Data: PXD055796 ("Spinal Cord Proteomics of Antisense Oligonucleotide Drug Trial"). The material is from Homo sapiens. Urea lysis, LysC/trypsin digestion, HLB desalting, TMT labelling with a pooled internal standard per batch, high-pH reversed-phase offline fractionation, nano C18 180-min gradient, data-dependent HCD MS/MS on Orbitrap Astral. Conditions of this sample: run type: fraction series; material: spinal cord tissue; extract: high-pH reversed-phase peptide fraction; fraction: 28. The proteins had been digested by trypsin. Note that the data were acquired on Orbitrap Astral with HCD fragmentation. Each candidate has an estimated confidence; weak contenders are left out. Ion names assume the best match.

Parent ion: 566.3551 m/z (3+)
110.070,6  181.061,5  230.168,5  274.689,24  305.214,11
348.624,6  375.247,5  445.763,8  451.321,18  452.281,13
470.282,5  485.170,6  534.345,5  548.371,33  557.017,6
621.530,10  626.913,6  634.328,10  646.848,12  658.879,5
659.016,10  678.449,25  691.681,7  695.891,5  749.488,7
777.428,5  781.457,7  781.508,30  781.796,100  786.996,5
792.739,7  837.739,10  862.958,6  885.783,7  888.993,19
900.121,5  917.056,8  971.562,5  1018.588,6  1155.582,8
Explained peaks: 451.321 y_1 +K[TMTpro] | 548.371 y_2 +P | 274.689 y_2++ | 452.281 b_1 +[TMTpro]-F | 678.449 b_3 +IL | 749.488 b_4 +A | 1018.588 b_7-H2O | 305.214 whole tag
Candidate: [TMTpro]-FILAAESLPK[TMTpro]
Certainty: confident, 99%
Alternatives: none found
Bonds covered: 5 of 9
Source protein: Collagen alpha-3(VI) chain (COL6A3, P12111)
Residues: 992-1001
Cleavage: one end was not made by the enzyme